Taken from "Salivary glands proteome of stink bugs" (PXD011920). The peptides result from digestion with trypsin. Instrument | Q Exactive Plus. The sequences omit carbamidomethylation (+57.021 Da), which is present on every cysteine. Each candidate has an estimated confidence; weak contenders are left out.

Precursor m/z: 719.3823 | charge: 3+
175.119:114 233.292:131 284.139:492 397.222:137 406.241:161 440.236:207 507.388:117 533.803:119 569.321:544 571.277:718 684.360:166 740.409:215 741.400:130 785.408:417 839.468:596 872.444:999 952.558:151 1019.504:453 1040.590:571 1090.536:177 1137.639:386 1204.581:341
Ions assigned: 175.12 y1 +R; 440.24 y4 +AGH; 571.28 y5 +M; 684.36 y6 +I; 785.41 y7 +T; 872.44 y8 +S; 1019.50 y9 +F; 1090.54 y10 +A; 1204.58 y11 +N; 740.41 b6; 839.47 b7 +V; 952.56 b8 +L; 533.80 b9++ +N; 1137.64 b10 +A; 569.32 b10++
Hits:
1. LNRLDQVLNAFSTIMAGHR | near certain, 99%
Mods: none; Formula: C93H154N30O27S; Calculated monoisotopic mass: 2155.1320 Da; Mass error: -3.2 ppm; Explained intensity: 76%; Bond coverage: 11 of 18; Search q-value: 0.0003; Neutral mass: 2155.125 Da; Stretches of unproven order: L1-Q6, A16-H18